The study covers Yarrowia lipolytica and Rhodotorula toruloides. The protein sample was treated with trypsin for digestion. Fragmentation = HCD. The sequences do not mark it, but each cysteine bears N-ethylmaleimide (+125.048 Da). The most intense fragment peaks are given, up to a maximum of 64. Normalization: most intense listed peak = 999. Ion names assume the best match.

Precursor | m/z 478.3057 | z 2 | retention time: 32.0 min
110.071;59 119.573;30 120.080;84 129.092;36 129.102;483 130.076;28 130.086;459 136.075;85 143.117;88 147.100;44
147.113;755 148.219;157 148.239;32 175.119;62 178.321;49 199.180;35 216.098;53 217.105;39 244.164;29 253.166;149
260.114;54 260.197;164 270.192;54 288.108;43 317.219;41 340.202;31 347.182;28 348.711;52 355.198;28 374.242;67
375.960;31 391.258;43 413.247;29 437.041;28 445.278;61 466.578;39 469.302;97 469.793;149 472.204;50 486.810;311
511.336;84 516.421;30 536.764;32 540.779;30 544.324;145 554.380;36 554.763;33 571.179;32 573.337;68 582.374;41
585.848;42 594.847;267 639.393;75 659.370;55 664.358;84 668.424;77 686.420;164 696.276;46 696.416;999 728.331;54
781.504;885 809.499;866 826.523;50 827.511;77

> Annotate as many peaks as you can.
129.10 -> y1-H2O, 130.09 -> y1-NH3, 147.11 -> y1, 253.17 -> b2-NH3, 260.20 -> y2, 270.19 -> b2, 317.22 -> y3, 340.20 -> b7-NH3 2+, 348.71 -> b7 2+, 374.24 -> y4, 413.25 -> y8-NH3 2+, 445.28 -> y5, 469.30 -> parent-H2O 2+, 469.79 -> parent-NH3 2+, 511.34 -> b4, 554.38 -> a5, 573.34 -> y6, 582.37 -> b5, 639.39 -> b6, 668.42 -> a7, 686.42 -> y7, 696.42 -> b7, 781.50 -> a8, 809.50 -> b8

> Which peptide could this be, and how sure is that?
- LRIQAGGIK (very strong, 99%)

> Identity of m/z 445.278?
m/z 445.278 is due to y5, that is, the last 5 residues (AGGIK), charge 1+.

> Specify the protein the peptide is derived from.
Eukaryotic translation initiation factor 3 subunit G (TIF35, A0A061ADG0, Rhodotorula toruloides), residues 94 to 102.

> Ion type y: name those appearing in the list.
y1, y2, y3, y4, y5, y6 and y7.